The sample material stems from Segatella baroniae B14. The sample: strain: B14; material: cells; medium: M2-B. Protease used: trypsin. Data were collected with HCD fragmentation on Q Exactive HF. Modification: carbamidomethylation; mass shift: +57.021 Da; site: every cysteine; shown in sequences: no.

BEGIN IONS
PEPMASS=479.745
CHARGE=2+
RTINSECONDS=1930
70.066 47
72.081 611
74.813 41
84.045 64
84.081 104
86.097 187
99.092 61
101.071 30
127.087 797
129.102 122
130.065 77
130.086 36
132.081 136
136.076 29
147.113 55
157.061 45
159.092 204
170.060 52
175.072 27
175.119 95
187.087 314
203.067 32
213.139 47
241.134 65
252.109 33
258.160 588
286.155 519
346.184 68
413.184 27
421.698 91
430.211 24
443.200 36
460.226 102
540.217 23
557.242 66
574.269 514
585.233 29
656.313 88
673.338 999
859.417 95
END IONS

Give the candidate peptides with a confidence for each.
1. VWVNNGNR (99%)

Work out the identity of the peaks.
72.081,imm(V)
159.092,imm(W)
175.119,y1
258.160,a2
286.155,b2
346.184,y3
421.698,y7-NH3 2+
430.211,y7 2+
443.200,y4-NH3
460.226,y4
557.242,y5-NH3
574.269,y5
656.313,y6-NH3
673.338,y6
859.417,y7

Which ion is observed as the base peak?
The signal at m/z 673.338 is annotated y6: the last 6 residues (VNNGNR), charge 1+.